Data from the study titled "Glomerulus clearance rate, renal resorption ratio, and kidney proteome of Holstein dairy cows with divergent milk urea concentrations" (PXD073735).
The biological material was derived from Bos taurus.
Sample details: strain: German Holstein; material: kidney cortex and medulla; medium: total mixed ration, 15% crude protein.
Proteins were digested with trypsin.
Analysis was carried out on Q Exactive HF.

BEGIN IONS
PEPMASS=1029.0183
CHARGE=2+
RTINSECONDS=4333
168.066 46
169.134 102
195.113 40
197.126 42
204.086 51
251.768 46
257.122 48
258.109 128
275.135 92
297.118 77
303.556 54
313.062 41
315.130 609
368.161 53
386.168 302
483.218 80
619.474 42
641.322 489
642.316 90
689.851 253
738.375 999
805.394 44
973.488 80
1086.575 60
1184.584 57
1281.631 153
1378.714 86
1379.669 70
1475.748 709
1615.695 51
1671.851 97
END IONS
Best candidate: [+42.0106]-SAGGAPVPPPPNPAMSFPAPR [99%]
Mods: acetylation on the N-terminus
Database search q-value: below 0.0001
Protein's organism: Bos taurus
Neutral mass: 2056.022 Da
Residues the ladder does not order: S1-G3, P11-N12, P13-A14, M15-R21
Peak labels:
738.375  y14++
1475.748  y14
315.130  b4
641.322  y12++
386.168  b5
689.851  y13++
1281.631  y12
258.109  b3
169.134  int PV-CO
1671.851  y16
1378.714  y13
973.488  y9
483.218  b6
297.118  b4-H2O
1184.584  y11
368.161  b5-H2O
257.122  int AGGA
805.394  y7
197.126  int PV
195.113  int PP